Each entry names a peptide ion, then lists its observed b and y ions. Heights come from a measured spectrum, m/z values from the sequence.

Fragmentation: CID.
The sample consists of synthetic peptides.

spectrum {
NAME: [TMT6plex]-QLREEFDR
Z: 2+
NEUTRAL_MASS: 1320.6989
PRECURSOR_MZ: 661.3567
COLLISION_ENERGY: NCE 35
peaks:
picco 358.23 int. 3 (b1)
picco 437.21 int. 12 (y3)
picco 443.25 int. 1 (b5^2+)
picco 471.31 int. 2 (b2)
picco 566.26 int. 8 (y4)
picco 574.30 int. 38 (b7^2+)
picco 627.41 int. 4 (b3)
picco 695.30 int. 3 (y5)
picco 756.46 int. 9 (b4)
picco 885.50 int. 18 (b5)
picco 1032.57 int. 2 (b6)
picco 1147.59 int. 100 (b7)
}

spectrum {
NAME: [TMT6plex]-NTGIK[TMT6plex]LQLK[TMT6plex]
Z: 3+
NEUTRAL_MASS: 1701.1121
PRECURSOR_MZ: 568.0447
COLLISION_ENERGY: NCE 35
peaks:
picco 188.64 int. 4 (y1^2+)
picco 344.21 int. 25 (b1)
picco 376.28 int. 44 (y1)
picco 445.26 int. 16 (b2)
picco 486.82 int. 61 (b5^2+)
picco 489.36 int. 50 (y2)
picco 502.28 int. 16 (b3)
picco 543.36 int. 61 (b6^2+)
picco 544.38 int. 52 (y5^2+)
picco 600.93 int. 23 (y6^2+)
picco 607.39 int. 100 (b7^2+)
picco 615.37 int. 27 (b4)
picco 617.42 int. 36 (y3)
picco 629.44 int. 61 (y7^2+)
picco 663.93 int. 51 (b8^2+)
picco 679.96 int. 76 (y8^2+)
picco 730.50 int. 38 (y4)
picco 972.62 int. 3 (b5)
picco 1085.71 int. 3 (b6)
picco 1087.76 int. 3 (y5)
picco 1200.84 int. 2 (y6)
picco 1213.77 int. 3 (b7)
}

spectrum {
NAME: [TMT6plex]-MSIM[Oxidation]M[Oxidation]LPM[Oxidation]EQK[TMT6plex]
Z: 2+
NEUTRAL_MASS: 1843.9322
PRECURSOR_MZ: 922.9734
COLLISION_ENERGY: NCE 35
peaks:
picco 361.21 int. 17 (b1)
picco 376.28 int. 17 (y1)
picco 448.24 int. 8 (b2)
picco 504.33 int. 17 (y2)
picco 561.33 int. 25 (b3)
picco 708.36 int. 17 (b4)
picco 855.40 int. 8 (b5)
picco 877.47 int. 100 (y5)
picco 968.48 int. 50 (b6)
picco 990.55 int. 17 (y6)
picco 1284.62 int. 8 (y8)
picco 1341.61 int. 8 (b9)
picco 1469.67 int. 8 (b10)
picco 1484.74 int. 8 (y10)
}

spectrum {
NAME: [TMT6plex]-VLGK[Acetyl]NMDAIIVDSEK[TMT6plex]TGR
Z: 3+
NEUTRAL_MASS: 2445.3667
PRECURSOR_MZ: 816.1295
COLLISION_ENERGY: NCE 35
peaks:
picco 329.24 int. 18 (b1)
picco 333.19 int. 3 (y3)
picco 335.23 int. 4 (b4^2+)
picco 345.73 int. 14 (y4^2+)
picco 392.25 int. 5 (b5^2+)
picco 410.25 int. 2 (y5^2+)
picco 442.32 int. 18 (b2)
picco 453.76 int. 100 (y6^2+)
picco 457.77 int. 9 (b6^2+)
picco 499.34 int. 9 (b3)
picco 511.28 int. 5 (y7^2+)
picco 515.28 int. 11 (b7^2+)
picco 550.80 int. 9 (b8^2+)
picco 560.81 int. 4 (y8^2+)
picco 607.34 int. 3 (b9^2+)
picco 617.35 int. 17 (y9^2+)
picco 663.89 int. 2 (b10^2+)
picco 669.45 int. 26 (b4)
picco 673.90 int. 15 (y10^2+)
picco 690.45 int. 9 (y4)
picco 709.41 int. 87 (y11^2+)
picco 713.42 int. 1 (b11^2+)
picco 766.93 int. 24 (y12^2+)
picco 770.93 int. 2 (b12^2+)
picco 783.49 int. 26 (b5)
picco 819.49 int. 1 (y5)
picco 832.45 int. 7 (y13^2+)
picco 878.97 int. 3 (b14^2+)
picco 889.47 int. 19 (y14^2+)
picco 906.52 int. 31 (y6)
picco 914.53 int. 15 (b6)
picco 974.52 int. 9 (y15^2+)
picco 1003.03 int. 47 (y16^2+)
picco 1021.55 int. 25 (y7)
picco 1029.56 int. 45 (b7)
picco 1057.60 int. 10 (b15^2+)
picco 1059.57 int. 69 (y17^2+)
picco 1100.60 int. 35 (b8)
picco 1108.12 int. 3 (b16^2+)
picco 1120.62 int. 32 (y8)
picco 1136.63 int. 26 (b17^2+)
picco 1213.68 int. 20 (b9)
picco 1233.70 int. 25 (y9)
picco 1326.77 int. 6 (b10)
picco 1346.78 int. 5 (y10)
picco 1417.82 int. 6 (y11)
picco 1425.83 int. 2 (b11)
picco 1532.85 int. 4 (y12)
picco 1540.86 int. 20 (b12)
picco 1756.94 int. 2 (b14)
}

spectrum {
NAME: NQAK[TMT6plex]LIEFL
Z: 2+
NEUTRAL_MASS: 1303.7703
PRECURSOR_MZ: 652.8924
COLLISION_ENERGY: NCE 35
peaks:
picco 243.11 int. 6 (b2)
picco 279.17 int. 12 (y2)
picco 314.15 int. 3 (b3)
picco 336.21 int. 2 (b4^2+)
picco 392.75 int. 6 (b5^2+)
picco 408.21 int. 12 (y3)
picco 449.29 int. 11 (b6^2+)
picco 496.32 int. 8 (y6^2+)
picco 513.81 int. 36 (b7^2+)
picco 521.30 int. 17 (y4)
picco 531.84 int. 3 (y7^2+)
picco 587.35 int. 100 (b8^2+)
picco 595.87 int. 13 (y8^2+)
picco 634.38 int. 27 (y5)
picco 671.40 int. 13 (b4)
picco 784.49 int. 14 (b5)
picco 897.57 int. 48 (b6)
picco 991.64 int. 6 (y6)
picco 1026.61 int. 20 (b7)
picco 1062.68 int. 9 (y7)
}

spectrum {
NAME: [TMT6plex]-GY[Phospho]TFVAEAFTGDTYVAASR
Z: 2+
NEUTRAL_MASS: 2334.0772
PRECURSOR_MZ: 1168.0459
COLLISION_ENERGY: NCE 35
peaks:
picco 333.19 int. 1 (y3)
picco 404.23 int. 9 (y4)
picco 503.29 int. 7 (y5)
picco 520.75 int. 1 (y10^2+)
picco 530.22 int. 10 (b2)
picco 629.81 int. 3 (y12^2+)
picco 631.27 int. 9 (b3)
picco 666.36 int. 10 (y6)
picco 694.33 int. 1 (y13^2+)
picco 729.85 int. 1 (y14^2+)
picco 767.40 int. 100 (y7)
picco 778.34 int. 23 (b4)
picco 779.38 int. 5 (y15^2+)
picco 852.92 int. 2 (y16^2+)
picco 877.41 int. 64 (b5)
picco 882.43 int. 15 (y8)
picco 903.44 int. 3 (y17^2+)
picco 939.45 int. 30 (y9)
picco 948.44 int. 49 (b6)
picco 1024.95 int. 5 (y18^2+)
picco 1040.50 int. 37 (y10)
picco 1077.49 int. 76 (b7)
picco 1148.52 int. 40 (b8)
picco 1187.57 int. 41 (y11)
picco 1258.61 int. 69 (y12)
picco 1295.59 int. 27 (b9)
picco 1387.65 int. 58 (y13)
picco 1396.64 int. 3 (b10)
picco 1453.66 int. 5 (b11)
picco 1458.69 int. 61 (y14)
picco 1557.75 int. 17 (y15)
picco 1568.69 int. 56 (b12)
picco 1669.73 int. 2 (b13)
picco 1704.82 int. 13 (y16)
picco 1805.87 int. 7 (y17)
picco 1832.80 int. 2 (b14)
picco 1931.87 int. 10 (b15)
}

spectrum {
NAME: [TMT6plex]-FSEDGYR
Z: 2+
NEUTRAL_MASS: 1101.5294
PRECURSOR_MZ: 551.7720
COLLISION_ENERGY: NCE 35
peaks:
picco 175.12 int. 7 (y1)
picco 377.24 int. 7 (b1)
picco 395.20 int. 100 (y3)
picco 464.27 int. 4 (b2)
picco 510.23 int. 15 (y4)
picco 593.31 int. 18 (b3)
picco 639.27 int. 1 (y5)
picco 708.34 int. 96 (b4)
picco 726.31 int. 7 (y6)
picco 765.36 int. 15 (b5)
picco 928.42 int. 14 (b6)
}

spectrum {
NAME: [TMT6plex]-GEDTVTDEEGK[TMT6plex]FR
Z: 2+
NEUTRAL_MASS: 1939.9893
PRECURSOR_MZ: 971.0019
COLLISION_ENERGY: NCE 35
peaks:
picco 322.19 int. 1 (y2)
picco 416.23 int. 13 (b2)
picco 497.78 int. 4 (y6^2+)
picco 531.26 int. 80 (b3)
picco 605.82 int. 2 (y8^2+)
picco 632.31 int. 16 (b4)
picco 655.35 int. 2 (y9^2+)
picco 679.45 int. 3 (y3)
picco 705.87 int. 43 (y10^2+)
picco 731.38 int. 13 (b5)
picco 736.47 int. 55 (y4)
picco 763.39 int. 10 (y11^2+)
picco 810.41 int. 7 (b11^2+)
picco 827.91 int. 2 (y12^2+)
picco 832.42 int. 5 (b6)
picco 865.51 int. 28 (y5)
picco 883.95 int. 17 (b12^2+)
picco 947.45 int. 98 (b7)
picco 994.55 int. 100 (y6)
picco 1076.49 int. 18 (b8)
picco 1109.58 int. 12 (y7)
picco 1205.54 int. 28 (b9)
picco 1210.63 int. 24 (y8)
picco 1262.56 int. 2 (b10)
picco 1309.69 int. 9 (y9)
picco 1410.74 int. 58 (y10)
picco 1525.77 int. 7 (y11)
picco 1619.82 int. 3 (b11)
picco 1654.81 int. 2 (y12)
picco 1766.88 int. 9 (b12)
}

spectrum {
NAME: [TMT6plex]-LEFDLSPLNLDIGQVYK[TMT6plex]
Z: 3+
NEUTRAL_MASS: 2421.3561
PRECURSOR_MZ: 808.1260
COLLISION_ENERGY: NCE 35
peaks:
picco 343.25 int. 2 (b1)
picco 376.28 int. 19 (y1)
picco 472.30 int. 2 (b2)
picco 526.30 int. 2 (y7^2+)
picco 539.34 int. 100 (y2)
picco 619.37 int. 2 (b3)
picco 638.41 int. 13 (y3)
picco 639.87 int. 6 (y9^2+)
picco 696.41 int. 4 (y10^2+)
picco 734.39 int. 6 (b4)
picco 744.93 int. 27 (y11^2+)
picco 766.47 int. 8 (y4)
picco 788.45 int. 13 (y12^2+)
picco 823.49 int. 21 (y5)
picco 847.48 int. 12 (b5)
picco 934.51 int. 25 (b6)
picco 936.57 int. 4 (y6)
picco 1040.56 int. 2 (y16^2+)
picco 1051.60 int. 4 (y7)
picco 1144.65 int. 4 (b8)
picco 1258.69 int. 4 (b9)
picco 1371.77 int. 4 (b10)
picco 1486.80 int. 4 (b11)
picco 1599.88 int. 2 (b12)
}

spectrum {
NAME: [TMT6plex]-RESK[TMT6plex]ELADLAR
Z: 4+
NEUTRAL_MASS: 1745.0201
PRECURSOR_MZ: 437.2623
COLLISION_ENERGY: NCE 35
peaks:
picco 175.12 int. 4 (y1)
picco 193.64 int. 1 (b1^2+)
picco 246.16 int. 5 (y2)
picco 258.16 int. 1 (b2^2+)
picco 301.68 int. 1 (b3^2+)
picco 320.54 int. 2 (b4^3+)
picco 359.24 int. 22 (y3)
picco 363.55 int. 21 (b5^3+)
picco 394.22 int. 2 (y7^2+)
picco 401.25 int. 4 (b6^3+)
picco 424.93 int. 3 (b7^3+)
picco 463.27 int. 100 (b8^3+)
picco 474.27 int. 5 (y4)
picco 500.96 int. 5 (b9^3+)
picco 515.31 int. 2 (b2)
picco 524.64 int. 17 (b10^3+)
picco 545.30 int. 7 (y5)
picco 572.85 int. 1 (y8^2+)
picco 616.36 int. 5 (y9^2+)
picco 658.39 int. 4 (y6)
picco 694.40 int. 1 (b8^2+)
picco 750.94 int. 2 (b9^2+)
}

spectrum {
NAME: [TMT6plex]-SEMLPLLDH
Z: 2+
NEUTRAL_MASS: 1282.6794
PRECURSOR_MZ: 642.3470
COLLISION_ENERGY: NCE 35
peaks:
picco 271.10 int. 24 (y2)
picco 317.20 int. 2 (b1)
picco 384.19 int. 11 (y3)
picco 446.24 int. 8 (b2)
picco 484.25 int. 2 (y8^2+)
picco 497.27 int. 3 (y4)
picco 577.29 int. 19 (b3)
picco 594.32 int. 36 (y5)
picco 690.37 int. 88 (b4)
picco 707.41 int. 3 (y6)
picco 787.42 int. 4 (b5)
picco 838.45 int. 4 (y7)
picco 900.51 int. 42 (b6)
picco 1013.59 int. 58 (b7)
picco 1128.62 int. 100 (b8)
}

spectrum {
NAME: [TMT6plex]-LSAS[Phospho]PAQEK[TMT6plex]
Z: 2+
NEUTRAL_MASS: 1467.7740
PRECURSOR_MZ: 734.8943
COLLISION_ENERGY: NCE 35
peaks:
picco 343.25 int. 8 (b1)
picco 376.28 int. 10 (y1)
picco 430.29 int. 5 (b2)
picco 501.32 int. 6 (b3)
picco 505.32 int. 10 (y2)
picco 633.38 int. 7 (y3)
picco 668.32 int. 6 (b4)
picco 704.41 int. 2 (y4)
picco 801.47 int. 100 (y5)
picco 836.41 int. 4 (b6)
picco 964.47 int. 5 (b7)
picco 968.47 int. 2 (y6)
picco 1039.50 int. 3 (y7)
picco 1093.51 int. 5 (b8)
picco 1126.53 int. 4 (y8)
}

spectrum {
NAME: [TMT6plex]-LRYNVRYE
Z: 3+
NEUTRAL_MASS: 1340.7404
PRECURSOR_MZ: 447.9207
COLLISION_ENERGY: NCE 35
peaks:
picco 148.06 int. 20 (y1)
picco 250.18 int. 100 (b2^2+)
picco 311.12 int. 60 (y2)
picco 340.67 int. 60 (y5^2+)
picco 343.25 int. 60 (b1)
picco 388.73 int. 60 (b4^2+)
picco 438.27 int. 60 (b5^2+)
picco 467.22 int. 80 (y3)
picco 499.36 int. 100 (b2)
picco 500.25 int. 40 (y7^2+)
picco 516.32 int. 40 (b6^2+)
picco 566.29 int. 100 (y4)
picco 662.42 int. 60 (b3)
picco 680.34 int. 60 (y5)
picco 843.40 int. 40 (y6)
}

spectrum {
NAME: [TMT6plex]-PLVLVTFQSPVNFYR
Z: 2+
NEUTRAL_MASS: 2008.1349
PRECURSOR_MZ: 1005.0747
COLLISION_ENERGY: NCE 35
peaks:
picco 327.22 int. 1 (b1)
picco 338.18 int. 2 (y2)
picco 440.31 int. 60 (b2)
picco 441.73 int. 14 (y7^2+)
picco 485.25 int. 5 (y3)
picco 539.38 int. 95 (b3)
picco 599.29 int. 8 (y4)
picco 652.46 int. 100 (b4)
picco 679.35 int. 2 (y11^2+)
picco 698.36 int. 2 (y5)
picco 751.53 int. 82 (b5)
picco 785.42 int. 7 (y13^2+)
picco 795.41 int. 41 (y6)
picco 841.97 int. 4 (y14^2+)
picco 852.58 int. 38 (b6)
picco 882.45 int. 45 (y7)
picco 1010.51 int. 4 (y8)
picco 1127.70 int. 30 (b8)
picco 1157.57 int. 43 (y9)
picco 1214.73 int. 23 (b9)
picco 1258.62 int. 91 (y10)
picco 1357.69 int. 68 (y11)
picco 1410.86 int. 5 (b11)
picco 1470.77 int. 64 (y12)
picco 1524.90 int. 2 (b12)
picco 1569.84 int. 20 (y13)
picco 1671.97 int. 2 (b13)
picco 1682.93 int. 5 (y14)
picco 1835.03 int. 4 (b14)
}